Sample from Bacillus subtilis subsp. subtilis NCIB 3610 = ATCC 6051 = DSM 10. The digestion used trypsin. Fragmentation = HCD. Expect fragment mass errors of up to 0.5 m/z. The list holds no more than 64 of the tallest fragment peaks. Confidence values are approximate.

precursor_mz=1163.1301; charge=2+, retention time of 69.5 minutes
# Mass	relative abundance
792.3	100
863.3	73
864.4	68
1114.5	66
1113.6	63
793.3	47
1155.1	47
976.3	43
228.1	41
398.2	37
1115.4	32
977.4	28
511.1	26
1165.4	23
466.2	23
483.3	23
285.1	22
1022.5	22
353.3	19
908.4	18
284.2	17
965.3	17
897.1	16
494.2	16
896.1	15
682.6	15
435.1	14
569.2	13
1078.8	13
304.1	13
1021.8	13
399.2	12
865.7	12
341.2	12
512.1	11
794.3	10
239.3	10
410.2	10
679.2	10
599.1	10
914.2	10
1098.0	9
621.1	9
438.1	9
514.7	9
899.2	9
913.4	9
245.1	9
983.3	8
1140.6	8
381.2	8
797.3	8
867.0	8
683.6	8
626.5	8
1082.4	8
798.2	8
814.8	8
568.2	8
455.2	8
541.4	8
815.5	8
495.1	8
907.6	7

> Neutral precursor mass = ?
A neutral mass of 2324.246 Da follows from (m/z − 1.00728) × 2.

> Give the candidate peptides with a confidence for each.
GLLNLGMDVSVIHLAPFLMER
Certainty: secure, 99%

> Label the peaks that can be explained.
b(3) 284.2
y(2) 304.1
b(4)-NH3 381.2
b(4) 398.2
b(4) isotope 399.2
y(3) 435.1
a(5) 483.3
b(5)-NH3 494.2
b(5) 511.1
b(5) isotope 512.1
b(6) 568.2
y(6) 792.3
y(6) isotope 793.3
b(8)-NH3 797.3
y(7) 863.3
b(9) 913.4
y(8) 976.3
y(8) isotope 977.4
b(10)-NH3 983.3
b(11)-NH3 1082.4
y(9) 1113.6
precursor-NH3++ 1155.1

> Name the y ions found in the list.
y2, y3, y6, y7, y8 and y9.